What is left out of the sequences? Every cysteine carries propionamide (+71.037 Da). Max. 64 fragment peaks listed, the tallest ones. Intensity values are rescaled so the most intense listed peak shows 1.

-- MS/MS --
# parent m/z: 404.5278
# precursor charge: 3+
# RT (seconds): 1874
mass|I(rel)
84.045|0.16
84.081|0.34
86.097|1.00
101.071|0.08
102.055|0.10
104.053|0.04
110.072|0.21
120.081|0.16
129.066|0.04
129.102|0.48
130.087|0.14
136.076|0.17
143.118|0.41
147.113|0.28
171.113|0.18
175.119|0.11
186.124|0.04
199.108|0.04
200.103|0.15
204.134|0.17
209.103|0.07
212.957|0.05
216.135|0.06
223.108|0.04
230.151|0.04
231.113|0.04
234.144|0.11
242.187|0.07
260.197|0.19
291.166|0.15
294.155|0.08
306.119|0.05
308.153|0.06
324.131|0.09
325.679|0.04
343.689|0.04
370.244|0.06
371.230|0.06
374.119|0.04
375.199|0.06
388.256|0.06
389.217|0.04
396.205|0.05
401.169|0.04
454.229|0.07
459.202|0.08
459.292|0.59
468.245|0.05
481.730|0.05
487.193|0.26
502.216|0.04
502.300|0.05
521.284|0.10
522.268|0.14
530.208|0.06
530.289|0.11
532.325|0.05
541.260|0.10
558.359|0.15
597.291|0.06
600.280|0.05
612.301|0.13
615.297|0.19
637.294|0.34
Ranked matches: {"HADYIASYGSK": 0.99}
Calculated mass: 1210.5619 Da
Precursor error: -0.2 ppm
Intensity explained: 44%
Protein match: Geranylgeranyl transferase type-2 subunit beta (RABGGTB, Q5E9B3)
Position in protein: 23-33
Order not shown by the fragments: H1-A2
Explained peaks: 84.081: imm K-NH3 | 86.097: imm L/I | 110.072: imm H | 129.102: y1-H2O | 130.087: y1-NH3 | 136.076: imm Y | 147.113: y1 | 209.103: b2 | 216.135: y2-H2O | 234.144: y2 | 291.166: y3 | 306.119: b3-H2O | 324.131: b3 | 454.229: y4 | 487.193: b4 | 541.260: y5 | 600.280: b5 | 612.301: y6

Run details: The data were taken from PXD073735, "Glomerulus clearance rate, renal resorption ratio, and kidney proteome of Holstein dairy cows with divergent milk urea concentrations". The biological material was derived from Bos taurus. Conditions of this sample: strain: German Holstein; material: kidney cortex and medulla; medium: total mixed ration, 15% crude protein. The protease used was trypsin. These spectra were measured on Q Exactive HF.